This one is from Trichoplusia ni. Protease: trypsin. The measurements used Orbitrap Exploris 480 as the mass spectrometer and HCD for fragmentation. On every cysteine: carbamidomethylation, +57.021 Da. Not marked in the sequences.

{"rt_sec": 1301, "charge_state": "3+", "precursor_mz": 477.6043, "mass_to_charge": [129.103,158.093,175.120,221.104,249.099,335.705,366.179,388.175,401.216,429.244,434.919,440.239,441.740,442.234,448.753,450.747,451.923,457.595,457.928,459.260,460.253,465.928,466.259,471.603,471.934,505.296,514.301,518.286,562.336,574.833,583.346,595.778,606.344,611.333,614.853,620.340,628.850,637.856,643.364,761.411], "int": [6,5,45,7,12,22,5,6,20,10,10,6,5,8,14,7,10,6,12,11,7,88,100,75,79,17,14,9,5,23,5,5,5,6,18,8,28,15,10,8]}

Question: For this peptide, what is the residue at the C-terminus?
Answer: R (arginine).

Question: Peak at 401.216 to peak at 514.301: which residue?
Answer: Subtraction gives 113.085, which matches the residue mass of leucine or isoleucine (L/I) (113.084).

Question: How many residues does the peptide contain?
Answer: The peptide is 11 residues long.

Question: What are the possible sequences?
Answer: QHRLPERLPER
Confidence: secure

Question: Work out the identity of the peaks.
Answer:
precursor-NH3+++	471.934
precursor-H2O+++	471.603
y1	175.120
b10++	628.850
y9-NH3++	574.833
y5++	335.705
y3	401.216
y8++	505.296
y4	514.301
y7++	448.753
b2-NH3	249.099
b7++	459.260
y10+++	434.919
y10-NH3++	643.364
b4-NH3	518.286
b6	761.411
b10-NH3++	620.340
b7-NH3++	450.747
y7-NH3++	440.239
y9++	583.346
y1-NH3	158.093